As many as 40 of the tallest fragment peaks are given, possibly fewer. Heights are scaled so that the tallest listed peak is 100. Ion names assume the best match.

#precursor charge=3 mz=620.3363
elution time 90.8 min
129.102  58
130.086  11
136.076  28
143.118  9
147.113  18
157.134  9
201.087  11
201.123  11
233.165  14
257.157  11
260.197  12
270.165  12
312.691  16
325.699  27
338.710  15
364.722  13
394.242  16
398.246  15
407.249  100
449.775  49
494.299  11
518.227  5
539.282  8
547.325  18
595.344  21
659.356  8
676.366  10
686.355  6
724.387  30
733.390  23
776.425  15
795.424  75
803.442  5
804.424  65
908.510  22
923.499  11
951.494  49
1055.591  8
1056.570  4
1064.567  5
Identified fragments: 795.424 y7, 804.424 b9, 129.102 y1-H2O, 951.494 b10, 724.387 y6, 733.390 b8, 908.510 y8, 595.344 y5, 547.325 b6, 147.113 y1, 776.425 a9, 260.197 y2, 201.087 internal-AE, 130.086 y1-NH3, 494.299 y4, 923.499 a10, 676.366 b7, 539.282 internal-PLAEGA, 1064.567 b11
First choice: PPAPLAEGAFLAETSFLK
Match confidence: 0.99
Mods: none
Share of listed intensity explained: 55%
Bonds covered: 11 of 17
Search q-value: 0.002
Protein: Zinc finger protein 687 (Znf687, Q9D2D7)
Species: Mus musculus
Order taken from the database: P1-A6, S15-F16

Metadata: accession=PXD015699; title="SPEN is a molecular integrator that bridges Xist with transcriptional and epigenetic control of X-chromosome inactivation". This one is from Mus musculus. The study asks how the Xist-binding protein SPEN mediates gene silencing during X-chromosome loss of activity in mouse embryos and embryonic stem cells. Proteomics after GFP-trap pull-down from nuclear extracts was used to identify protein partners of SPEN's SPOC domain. Digestion of the proteins employed trypsin. Which instrument and fragmentation? Q Exactive HF-X and HCD.